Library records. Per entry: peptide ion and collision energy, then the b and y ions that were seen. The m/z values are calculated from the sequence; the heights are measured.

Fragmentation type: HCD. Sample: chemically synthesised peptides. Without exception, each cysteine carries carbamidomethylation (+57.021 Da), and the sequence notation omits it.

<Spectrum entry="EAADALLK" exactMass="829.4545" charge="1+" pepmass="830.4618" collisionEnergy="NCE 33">
<mz>147.113 260.197 272.124 373.281 387.151 444.318 458.188 571.272 684.356</mz>
<h>15 28 4 23 68 23 100 38 4</h>
<assignment>"y1" "y2" "b3" "y3" "b4" "y4" "b5" "b6" "b7"</assignment>
</Spectrum>

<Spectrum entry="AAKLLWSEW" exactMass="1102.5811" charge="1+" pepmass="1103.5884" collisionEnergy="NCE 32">
<mz>205.097 271.176 384.261 421.172 497.345 607.251 683.424 770.456 899.499 961.514</mz>
<h>9 26 100 5 76 12 48 21 18 7</h>
<assignment>"y1" "b3" "b4" "y3" "b5" "y4" "b6" "b7" "b8" "y7"</assignment>
</Spectrum>

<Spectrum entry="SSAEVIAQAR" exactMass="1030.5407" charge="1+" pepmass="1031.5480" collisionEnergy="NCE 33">
<mz>175.119 246.156 375.151 445.252 474.219 558.336 587.304 657.404 658.341</mz>
<h>99 18 77 18 100 15 35 66 18</h>
<assignment>"y1" "y2" "b4" "y4" "b5" "y5" "b6" "y6" "b7"</assignment>
</Spectrum>

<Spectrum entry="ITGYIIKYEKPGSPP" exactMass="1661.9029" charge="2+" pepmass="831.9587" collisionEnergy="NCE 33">
<mz>116.071 213.123 215.139 272.160 300.155 435.224 454.230 548.308 582.325 661.392 724.893 775.417 874.430 952.550 1002.525 1081.593 1115.609 1450.794</mz>
<h>8 100 9 8 6 50 23 20 6 6 9 12 18 6 29 7 19 13</h>
<assignment>"y1" "y2" "b2" "b3" "y3" "b4" "y5" "b5" "y6" "b6" "y13^2" "y14^2" "y8" "b8" "y9" "b9" "y10" "b13"</assignment>
</Spectrum>

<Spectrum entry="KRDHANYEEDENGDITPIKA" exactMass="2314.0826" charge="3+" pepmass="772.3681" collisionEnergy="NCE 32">
<mz>218.150 269.148 285.203 304.667 331.234 361.688 400.230 428.287 443.220 507.741 529.334 537.289 572.263 608.326 629.776 642.419 694.297 722.369 751.319 757.445 779.829 814.467 837.343 893.885 928.510 944.409 992.935 1014.475 1049.477 1057.552 1143.518 1172.579 1258.545 1301.622 1387.587 1430.665</mz>
<h>100 4 4 10 6 27 18 77 35 44 24 12 26 15 40 11 21 15 14 5 7 17 64 17 14 26 8 7 8 6 4 8 4 6 1 2</h>
<assignment>"y2" "b4^2" "b2" "b5^2" "y3" "b6^2" "b3" "y4" "b7^2" "b8^2" "y5" "b4" "b9^2" "b5" "b10^2" "y6" "b11^2" "b6" "b12^2" "y7" "b13^2" "y8" "b14^2" "b15^2" "y9" "b16^2" "b17^2" "b8" "b18^2" "y10" "b9" "y11" "b10" "y12" "b11" "y13"</assignment>
</Spectrum>

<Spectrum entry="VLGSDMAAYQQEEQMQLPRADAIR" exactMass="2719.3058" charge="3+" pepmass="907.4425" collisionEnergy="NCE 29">
<mz>175.119 213.160 270.181 359.240 399.733 456.275 472.240 585.824 649.854 674.318 714.375 745.355 778.896 842.925 906.955 988.486 1024.005 1059.523 1125.044 1182.557 1226.073 1254.584 1311.126 1427.742</mz>
<h>17 27 7 28 7 5 9 6 10 15 14 6 15 29 47 83 100 69 31 23 13 95 5 5</h>
<assignment>"y1" "b2" "b3" "y3" "y7^2" "y8^2" "b5" "y10^2" "y11^2" "b7" "y12^2" "b8" "y13^2" "y14^2" "y15^2" "y16^2" "y17^2" "y18^2" "y19^2" "y20^2" "y21^2" "y22^2" "y23^2" "y12"</assignment>
</Spectrum>

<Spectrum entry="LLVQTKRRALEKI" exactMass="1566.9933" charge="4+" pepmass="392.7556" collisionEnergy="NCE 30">
<mz>132.102 227.175 260.197 356.233 365.235 389.239 414.926 436.942 447.949 479.640 485.644 498.327 507.333 533.846 557.856 621.886 654.909 671.420</mz>
<h>30 10 5 4 8 3 8 1 100 6 74 6 52 3 6 48 1 79</h>
<assignment>"y1" "b2" "y2" "b9^3" "y6^2" "y3" "y10^3" "b11^3" "y11^3" "b12^3" "y12^3" "b8^2" "y8^2" "b9^2" "y9^2" "y10^2" "b11^2" "y11^2"</assignment>
</Spectrum>

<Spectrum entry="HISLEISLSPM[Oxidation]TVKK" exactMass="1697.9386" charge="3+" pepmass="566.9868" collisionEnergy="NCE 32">
<mz>147.113 251.150 275.208 290.658 338.182 347.200 360.210 374.276 390.716 403.726 447.258 451.266 460.268 475.324 490.774 503.784 560.326 580.309 622.359 693.393 719.412 724.905 780.425 781.447 806.444 893.509 919.528 980.541 1006.560</mz>
<h>9 31 7 2 5 5 37 2 17 26 1 18 2 6 9 7 2 100 6 44 84 7 45 15 64 7 22 7 29</h>
<assignment>"y1" "b2" "y2" "b5^2" "b3" "b6^2" "y6^2" "y3" "b7^2" "y7^2" "b8^2" "b4" "y8^2" "y4" "b9^2" "y9^2" "y10^2" "b5" "y5" "b6" "y6" "y13^2" "b7" "y14^2" "y7" "b8" "y8" "b9" "y9"</assignment>
</Spectrum>

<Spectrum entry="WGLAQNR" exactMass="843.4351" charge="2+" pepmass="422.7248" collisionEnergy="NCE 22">
<mz>175.119 244.108 289.162 301.174 357.192 417.220 428.229 488.258 556.288 601.342 658.363</mz>
<h>5 40 9 7 14 30 4 75 2 47 100</h>
<assignment>"y1" "b2" "y2" "y5^2" "b3" "y3" "b4" "y4" "b5" "y5" "y6"</assignment>
</Spectrum>

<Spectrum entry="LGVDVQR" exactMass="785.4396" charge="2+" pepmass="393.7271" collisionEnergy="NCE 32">
<mz>171.113 175.119 303.178 385.208 402.246 517.273 616.341 673.363</mz>
<h>13 16 7 3 39 53 24 100</h>
<assignment>"b2" "y1" "y2" "b4" "y3" "y4" "y5" "y6"</assignment>
</Spectrum>

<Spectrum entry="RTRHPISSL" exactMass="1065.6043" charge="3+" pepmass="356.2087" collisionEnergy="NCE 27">
<mz>110.071 132.102 219.134 276.162 306.166 324.688 381.230 414.257 424.746 468.262</mz>
<h>15 77 26 48 5 22 66 14 70 100</h>
<assignment>"H immonium" "y1" "y2" "b4^2" "y3" "b5^2" "b6^2" "b3" "b7^2" "b8^2"</assignment>
</Spectrum>

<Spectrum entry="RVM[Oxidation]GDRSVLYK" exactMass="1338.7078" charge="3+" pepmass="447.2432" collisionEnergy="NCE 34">
<mz>147.113 202.110 256.177 310.176 366.185 383.235 403.212 409.701 423.260 459.235 460.234 469.259 515.777 522.329 575.261 597.308 609.361 917.462 1030.546</mz>
<h>60 2 4 27 10 7 2 23 5 68 5 2 100 3 5 31 3 1 1</h>
<assignment>"y1" "b3^2" "b2" "y2" "b6^2" "y6^2" "b3" "b7^2" "y3" "b8^2" "b4" "y8^2" "b9^2" "y4" "b5" "b10^2" "y5" "b8" "b9"</assignment>
</Spectrum>

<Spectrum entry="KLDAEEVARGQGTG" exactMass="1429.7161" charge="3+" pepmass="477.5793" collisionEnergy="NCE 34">
<mz>177.087 234.108 242.186 343.671 357.213 428.250 502.244 506.775 535.285 557.293 575.290 599.315 627.826 646.327 678.349 686.336 745.395 785.404 856.441</mz>
<h>52 3 28 3 28 28 3 17 17 62 31 45 100 69 14 83 17 14 17</h>
<assignment>"y2" "y3" "b2" "b6^2" "b3" "b4" "y10^2" "b9^2" "b10^2" "b5" "y6" "b11^2" "b12^2" "y7" "b13^2" "b6" "y8" "b7" "b8"</assignment>
</Spectrum>

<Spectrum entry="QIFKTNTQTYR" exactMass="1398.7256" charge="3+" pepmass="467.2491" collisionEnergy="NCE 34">
<mz>175.119 220.119 242.150 284.148 334.672 338.182 366.706 439.230 506.265 517.313 567.289 579.799 618.361 668.336 782.379 833.452 883.427 1011.522</mz>
<h>43 2 4 1 2 31 1 100 17 1 45 13 1 26 17 1 40 4</h>
<assignment>"y1" "y3^2" "b2" "y4^2" "y5^2" "y2" "b6^2" "y3" "y8^2" "b4" "y4" "y9^2" "b5" "y5" "y6" "b7" "y7" "y8"</assignment>
</Spectrum>